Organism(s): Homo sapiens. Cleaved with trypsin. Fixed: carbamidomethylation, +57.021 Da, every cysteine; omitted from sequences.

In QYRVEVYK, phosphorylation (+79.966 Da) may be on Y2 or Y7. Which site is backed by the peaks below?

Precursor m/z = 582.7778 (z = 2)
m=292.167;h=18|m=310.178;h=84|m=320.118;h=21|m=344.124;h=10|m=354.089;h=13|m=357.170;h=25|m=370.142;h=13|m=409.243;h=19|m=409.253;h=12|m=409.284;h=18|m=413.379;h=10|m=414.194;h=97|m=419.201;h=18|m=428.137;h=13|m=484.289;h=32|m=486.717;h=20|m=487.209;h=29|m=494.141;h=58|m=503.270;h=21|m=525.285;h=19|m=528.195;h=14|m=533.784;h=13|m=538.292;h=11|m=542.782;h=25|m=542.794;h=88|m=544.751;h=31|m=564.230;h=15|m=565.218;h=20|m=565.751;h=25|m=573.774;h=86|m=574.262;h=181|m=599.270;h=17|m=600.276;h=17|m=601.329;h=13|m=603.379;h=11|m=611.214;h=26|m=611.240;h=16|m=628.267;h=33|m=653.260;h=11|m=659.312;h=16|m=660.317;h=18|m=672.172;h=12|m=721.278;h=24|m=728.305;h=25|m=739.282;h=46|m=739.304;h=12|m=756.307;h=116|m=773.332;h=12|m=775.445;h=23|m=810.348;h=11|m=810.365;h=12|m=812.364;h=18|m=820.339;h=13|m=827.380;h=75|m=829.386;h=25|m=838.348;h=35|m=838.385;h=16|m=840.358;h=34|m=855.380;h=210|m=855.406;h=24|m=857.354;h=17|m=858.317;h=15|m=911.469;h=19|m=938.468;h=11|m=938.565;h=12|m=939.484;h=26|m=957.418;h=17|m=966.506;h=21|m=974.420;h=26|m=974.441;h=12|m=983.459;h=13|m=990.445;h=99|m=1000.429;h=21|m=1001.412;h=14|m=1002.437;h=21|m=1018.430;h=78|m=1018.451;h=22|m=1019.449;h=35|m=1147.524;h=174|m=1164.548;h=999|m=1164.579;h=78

The location is Y2: QY(ph)RVEVYK. Putting the modification on Y2 matches y2 at 310.178, b5 at 756.307 and b6 at 855.380; putting it on Y7 does not.

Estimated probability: 99%
Assignments:
292.167 → y2-H2O
310.178 → y2
354.089 → b2-H2O
370.142 → b5-NH3++
409.243 → y3
484.289 → int. RVEV
528.195 → b3
533.784 → precursor-H3PO4++
538.292 → y4
573.774 → precursor-H2O++
574.262 → precursor-NH3++
739.282 → b5-NH3
756.307 → b5
775.445 → y6-H2O
827.380 → a6
838.348 → b6-NH3
855.380 → b6
990.445 → a7
1000.429 → b7-H2O
1001.412 → b7-NH3
1018.430 → b7
1019.449 → y7-NH3
1164.548 → precursor